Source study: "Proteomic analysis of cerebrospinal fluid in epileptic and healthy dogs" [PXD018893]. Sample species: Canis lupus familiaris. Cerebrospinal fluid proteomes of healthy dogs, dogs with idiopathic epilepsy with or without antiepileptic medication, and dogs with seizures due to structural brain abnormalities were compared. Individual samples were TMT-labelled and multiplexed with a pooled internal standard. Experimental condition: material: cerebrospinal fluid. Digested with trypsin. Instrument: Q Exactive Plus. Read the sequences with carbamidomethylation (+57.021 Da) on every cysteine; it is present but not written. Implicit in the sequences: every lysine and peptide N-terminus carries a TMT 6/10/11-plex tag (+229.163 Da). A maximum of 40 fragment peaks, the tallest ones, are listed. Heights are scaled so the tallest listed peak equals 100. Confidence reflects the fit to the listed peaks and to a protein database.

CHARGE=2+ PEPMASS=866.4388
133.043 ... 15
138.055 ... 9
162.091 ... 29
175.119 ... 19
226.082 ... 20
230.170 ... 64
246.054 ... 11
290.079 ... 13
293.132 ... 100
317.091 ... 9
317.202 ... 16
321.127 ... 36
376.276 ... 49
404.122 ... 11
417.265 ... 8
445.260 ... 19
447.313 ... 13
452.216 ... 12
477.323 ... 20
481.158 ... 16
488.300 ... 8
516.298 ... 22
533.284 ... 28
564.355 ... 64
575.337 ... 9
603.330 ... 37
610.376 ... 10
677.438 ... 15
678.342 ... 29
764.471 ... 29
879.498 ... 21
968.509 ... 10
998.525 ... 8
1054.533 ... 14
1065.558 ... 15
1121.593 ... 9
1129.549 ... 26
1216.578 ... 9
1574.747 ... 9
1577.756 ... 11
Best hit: SQASPPAADMLQMR (confidence 90%)
Mods: only the fixed ones | Molecular formula: C69[13C]4H123N20[15N]O23S2 | Matched intensity: 34% | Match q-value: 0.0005 | Measured neutral mass: 1730.863 Da
Ion assignments: 175.119 (y1) | 230.170 (cleaved tag) | 317.202 (b1) | 417.265 (a2) | 445.260 (b2) | 452.216 (internal PPAAD) | 488.300 (a3) | 516.298 (b3) | 575.337 (a4) | 603.330 (b4) | 678.342 (y5) | 1054.533 (b9) | 1129.549 (y10) | 1216.578 (y11)